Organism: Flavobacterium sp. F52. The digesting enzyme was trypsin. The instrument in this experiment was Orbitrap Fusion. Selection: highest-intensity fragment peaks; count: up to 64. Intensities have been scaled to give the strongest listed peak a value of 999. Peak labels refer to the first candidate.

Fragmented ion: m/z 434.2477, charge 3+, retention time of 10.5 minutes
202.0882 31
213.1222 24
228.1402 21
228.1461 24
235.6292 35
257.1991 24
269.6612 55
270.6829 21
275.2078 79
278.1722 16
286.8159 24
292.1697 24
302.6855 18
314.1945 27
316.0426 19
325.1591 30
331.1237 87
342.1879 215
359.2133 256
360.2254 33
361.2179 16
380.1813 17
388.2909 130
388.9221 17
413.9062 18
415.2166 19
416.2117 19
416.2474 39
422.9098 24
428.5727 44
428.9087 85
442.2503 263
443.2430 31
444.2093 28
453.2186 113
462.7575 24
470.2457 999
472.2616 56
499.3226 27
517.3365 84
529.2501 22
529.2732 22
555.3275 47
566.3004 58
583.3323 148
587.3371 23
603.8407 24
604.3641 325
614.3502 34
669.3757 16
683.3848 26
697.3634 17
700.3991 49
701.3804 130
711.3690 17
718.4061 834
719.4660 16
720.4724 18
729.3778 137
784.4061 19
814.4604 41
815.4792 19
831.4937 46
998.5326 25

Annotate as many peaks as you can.
y2 +KK at 275.21, y3 +I at 388.29, y4 +E at 517.34, y5 +S at 604.36, y5++ at 302.69, y6 +N at 718.41, y7 +I at 831.49, y7++ at 416.25, b2 +RA at 228.15, b3 +N at 342.19, b4 +Q at 470.25, b4++ at 235.63, b5 +I at 583.33, b5++ at 292.17, b6 +N at 697.36, b7 +S at 784.41, y2-H2O at 257.20, y4-H2O at 499.32, y5-NH3 at 587.34, y6-H2O at 700.40, y6-NH3 at 701.38, y7-NH3 at 814.46, b3-NH3 at 325.16, b4-NH3 at 453.22, b5-NH3 at 566.30, a3 at 314.19, a4 at 442.25, a6 at 669.38, precursor-NH3+++ at 428.57, int(NSE) at 331.12, int(INSE) at 444.21

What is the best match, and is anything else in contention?
RANQINSEIKK
Conf.: 0.99